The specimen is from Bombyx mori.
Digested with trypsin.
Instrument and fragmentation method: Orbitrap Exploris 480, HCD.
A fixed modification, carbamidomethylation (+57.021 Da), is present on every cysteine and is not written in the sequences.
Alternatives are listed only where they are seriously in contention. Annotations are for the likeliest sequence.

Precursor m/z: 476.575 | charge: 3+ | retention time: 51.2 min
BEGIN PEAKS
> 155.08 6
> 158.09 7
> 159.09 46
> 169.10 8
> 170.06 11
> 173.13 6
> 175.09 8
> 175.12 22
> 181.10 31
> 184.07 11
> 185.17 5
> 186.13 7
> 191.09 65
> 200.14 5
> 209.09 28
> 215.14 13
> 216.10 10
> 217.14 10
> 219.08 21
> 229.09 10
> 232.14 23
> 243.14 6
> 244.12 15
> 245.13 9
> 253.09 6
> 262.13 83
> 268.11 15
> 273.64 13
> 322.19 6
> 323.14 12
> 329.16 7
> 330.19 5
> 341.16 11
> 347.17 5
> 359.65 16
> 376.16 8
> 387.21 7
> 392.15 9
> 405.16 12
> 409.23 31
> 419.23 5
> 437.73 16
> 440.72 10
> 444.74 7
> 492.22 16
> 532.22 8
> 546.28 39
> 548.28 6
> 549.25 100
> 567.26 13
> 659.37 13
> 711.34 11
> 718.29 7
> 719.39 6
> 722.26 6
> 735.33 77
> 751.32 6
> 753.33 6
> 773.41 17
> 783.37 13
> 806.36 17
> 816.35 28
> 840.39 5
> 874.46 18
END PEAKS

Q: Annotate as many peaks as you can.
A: 175.12 = y1 +R; 322.19 = y2 +F; 409.23 = y3 +S; 546.28 = y4 +H; 273.64 = y4++; 659.37 = y5 +L; 330.19 = y5++; 773.41 = y6 +N; 387.21 = y6++; 874.46 = y7 +T; 437.73 = y7++; 158.09 = y1-NH3; 209.09 = b2-H2O; 323.14 = b3-H2O

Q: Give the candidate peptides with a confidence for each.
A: EPNNVTNLHSFR
Certainty: 0.99

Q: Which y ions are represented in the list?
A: y1, y2, y3, y4, y5, y6 and y7.

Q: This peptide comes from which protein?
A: Large ribosomal subunit protein eL28 (RpL28, Q5UAR0), residues 30 to 41.

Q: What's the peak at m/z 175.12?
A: The identity of the m/z 175.12 peak is y1: the last residue (R), charge 1+.

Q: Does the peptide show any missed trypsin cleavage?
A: There are none.